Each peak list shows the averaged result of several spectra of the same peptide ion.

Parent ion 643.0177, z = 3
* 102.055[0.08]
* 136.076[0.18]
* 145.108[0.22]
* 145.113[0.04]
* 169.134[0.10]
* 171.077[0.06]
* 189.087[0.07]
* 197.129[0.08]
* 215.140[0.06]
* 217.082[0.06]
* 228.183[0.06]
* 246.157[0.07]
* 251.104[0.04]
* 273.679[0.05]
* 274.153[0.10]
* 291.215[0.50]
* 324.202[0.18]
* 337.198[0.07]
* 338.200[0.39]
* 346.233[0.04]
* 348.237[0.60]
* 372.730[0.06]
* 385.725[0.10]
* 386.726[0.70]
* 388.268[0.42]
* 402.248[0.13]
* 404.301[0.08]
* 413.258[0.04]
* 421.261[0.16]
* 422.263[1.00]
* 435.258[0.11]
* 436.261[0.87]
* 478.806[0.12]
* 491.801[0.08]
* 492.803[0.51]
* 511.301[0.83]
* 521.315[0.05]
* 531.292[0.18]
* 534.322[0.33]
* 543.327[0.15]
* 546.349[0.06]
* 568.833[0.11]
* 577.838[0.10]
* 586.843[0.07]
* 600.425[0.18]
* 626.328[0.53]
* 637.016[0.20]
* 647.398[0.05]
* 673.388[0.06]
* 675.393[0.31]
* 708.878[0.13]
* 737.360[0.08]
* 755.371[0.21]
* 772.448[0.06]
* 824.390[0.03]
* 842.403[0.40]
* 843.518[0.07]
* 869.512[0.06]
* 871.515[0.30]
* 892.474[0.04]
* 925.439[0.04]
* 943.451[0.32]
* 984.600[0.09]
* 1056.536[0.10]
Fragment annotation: 102.055 imm(E), 136.076 imm(Y), 145.108 whole tag, 169.134 internal PV-CO, 171.077 internal TS-H2O, 189.087 internal TS, 197.129 internal PV, 215.140 internal LT, 217.082 internal SE, 246.157 a1, 273.679 b2²⁺, 274.153 b1, 291.215 y1, 338.200 b3²⁺, 348.237 y2, 386.726 b4²⁺, 402.248 internal K(itraq4)E, 436.261 b5²⁺, 492.803 b6²⁺, 511.301 y3, 534.322 b7-H2O²⁺, 543.327 b7²⁺, 546.349 b2, 577.838 b8-H2O²⁺, 586.843 b8²⁺, 626.328 y4, 637.016 parent-H2O³⁺, 647.398 a3, 675.393 b3, 708.878 b10²⁺, 737.360 y5-H2O, 755.371 y5, 772.448 b4, 824.390 y6-H2O, 842.403 y6, 843.518 a5, 871.515 b5, 925.439 y7-H2O, 943.451 y7, 984.600 b6, 1056.536 y8
First choice: (itraq4)-EK(itraq4)EPVLTSEDYGK(itraq4)
Conf.: very strong
Mods: an iTRAQ 4-plex tag on the N-terminus, an iTRAQ 4-plex tag on K2 and an iTRAQ 4-plex tag on K13; Theoretical neutral mass: 1926.0311 Da; Cleavages seen: 12 of 12; Residues whose order the peaks leave open: none

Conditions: The sample comes from Plasmodium falciparum. The data were collected using HCD fragmentation.